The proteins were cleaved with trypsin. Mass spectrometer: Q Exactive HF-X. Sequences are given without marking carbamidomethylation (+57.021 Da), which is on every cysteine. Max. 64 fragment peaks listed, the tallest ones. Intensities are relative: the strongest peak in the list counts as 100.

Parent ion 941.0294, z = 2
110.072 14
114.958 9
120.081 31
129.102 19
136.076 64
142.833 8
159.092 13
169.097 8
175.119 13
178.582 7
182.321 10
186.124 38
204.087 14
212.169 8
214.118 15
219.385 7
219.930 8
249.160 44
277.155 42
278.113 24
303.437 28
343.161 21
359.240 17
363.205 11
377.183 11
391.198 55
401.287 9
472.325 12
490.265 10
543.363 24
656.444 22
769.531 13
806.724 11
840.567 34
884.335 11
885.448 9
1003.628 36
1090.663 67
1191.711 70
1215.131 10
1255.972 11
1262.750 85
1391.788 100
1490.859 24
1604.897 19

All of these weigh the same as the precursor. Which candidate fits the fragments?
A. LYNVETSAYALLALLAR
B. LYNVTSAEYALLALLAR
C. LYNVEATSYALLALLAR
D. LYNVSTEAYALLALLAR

Option: C; peptide: LYNVEATSYALLALLAR.

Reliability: 99%
Fragment matches:
136.08: imm. Y
175.12: y1+
186.12: NV-CO internal
214.12: NV internal
249.16: a2+
277.16: b2+
278.11: YN internal
343.16: NVE internal
359.24: y3+
363.21: a3+
377.18: YNV internal
391.20: b3+
472.33: y4+
490.27: b4+
543.36: y5+
656.44: y6+
769.53: y7+
840.57: y8+
1003.63: y9+
1090.66: y10+
1191.71: y11+
1262.75: y12+
1391.79: y13+
1490.86: y14+
1604.90: y15+